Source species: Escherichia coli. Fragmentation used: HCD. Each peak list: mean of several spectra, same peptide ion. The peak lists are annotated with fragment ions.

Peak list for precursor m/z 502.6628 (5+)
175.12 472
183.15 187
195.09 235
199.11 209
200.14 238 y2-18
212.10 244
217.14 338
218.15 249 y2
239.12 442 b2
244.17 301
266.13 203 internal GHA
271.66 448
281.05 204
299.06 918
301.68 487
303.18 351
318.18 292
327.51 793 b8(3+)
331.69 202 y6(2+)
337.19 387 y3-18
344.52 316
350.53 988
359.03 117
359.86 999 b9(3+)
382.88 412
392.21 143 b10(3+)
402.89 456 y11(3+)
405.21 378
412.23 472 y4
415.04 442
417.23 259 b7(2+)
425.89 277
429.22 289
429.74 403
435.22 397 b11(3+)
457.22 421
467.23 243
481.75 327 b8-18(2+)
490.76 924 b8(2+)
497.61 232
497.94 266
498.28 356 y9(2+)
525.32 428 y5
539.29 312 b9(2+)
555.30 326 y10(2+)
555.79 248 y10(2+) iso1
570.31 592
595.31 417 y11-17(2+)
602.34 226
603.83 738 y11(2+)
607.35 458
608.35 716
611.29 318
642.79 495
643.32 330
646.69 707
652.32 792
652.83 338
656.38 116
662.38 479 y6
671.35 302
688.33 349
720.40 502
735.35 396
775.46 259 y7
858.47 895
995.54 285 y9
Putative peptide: HTTVHTRFPPEPNGYLHIGHAK
Est. probability: 99%
Also possible: none in contention
Modifications: none; Explained intensity: 38%; Cleavages seen: 13 of 21; From protein: Glutamine--tRNA ligase (glnS, P00962); Residues whose order the peaks leave open: H1-T2, T3-R7, G14-Y15, G19-H20, A21-K22